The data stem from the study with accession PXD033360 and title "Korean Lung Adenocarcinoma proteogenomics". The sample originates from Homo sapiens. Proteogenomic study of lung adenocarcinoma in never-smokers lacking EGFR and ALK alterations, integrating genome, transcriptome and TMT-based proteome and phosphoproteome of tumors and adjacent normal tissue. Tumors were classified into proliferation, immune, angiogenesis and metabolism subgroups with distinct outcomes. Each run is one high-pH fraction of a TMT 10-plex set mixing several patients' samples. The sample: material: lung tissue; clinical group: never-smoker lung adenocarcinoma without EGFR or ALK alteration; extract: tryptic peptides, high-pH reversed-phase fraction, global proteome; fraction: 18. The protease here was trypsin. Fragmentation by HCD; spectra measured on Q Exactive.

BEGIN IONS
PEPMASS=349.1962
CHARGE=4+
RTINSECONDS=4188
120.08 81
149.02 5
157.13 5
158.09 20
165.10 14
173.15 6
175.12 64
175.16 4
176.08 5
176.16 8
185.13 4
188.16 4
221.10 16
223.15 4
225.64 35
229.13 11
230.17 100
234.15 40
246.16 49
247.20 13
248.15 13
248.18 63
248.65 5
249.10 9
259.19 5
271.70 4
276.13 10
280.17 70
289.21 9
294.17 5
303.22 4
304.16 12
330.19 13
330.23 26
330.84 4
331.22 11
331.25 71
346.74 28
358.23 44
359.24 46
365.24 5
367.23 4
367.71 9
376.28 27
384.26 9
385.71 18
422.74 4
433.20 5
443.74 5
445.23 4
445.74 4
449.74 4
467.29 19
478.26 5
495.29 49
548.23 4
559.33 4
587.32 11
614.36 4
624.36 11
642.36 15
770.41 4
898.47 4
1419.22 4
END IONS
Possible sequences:
1) (tmt)-QHFQQHLAR - 0.99
Modifications: a TMT 6/10/11-plex tag on the N-terminus
Molecular formula: C59[13C]4H97N20[15N]O15
Mass error: -1.5 ppm
Bond coverage: 8 of 8
Observed mass: 1392.756 Da
Residues whose order the peaks leave open: none
Fragment annotation: 230.17: tag ion, 120.08: imm F, 175.12: y1, 246.16: y2, 495.29: b2, 359.24: y3, 358.23: b1, 330.23: a1, 158.09: y1-NH3, 467.29: a2, 385.71: b4++, 642.36: b3, 248.15: b2++, 229.13: y2-NH3, 624.36: y5, 276.13: FQ internal, 478.26: b2-NH3, 248.65: y4++, 157.13: LA-CO internal, 898.47: b5, 449.74: b5++, 614.36: a3, 770.41: b4, 185.13: LA internal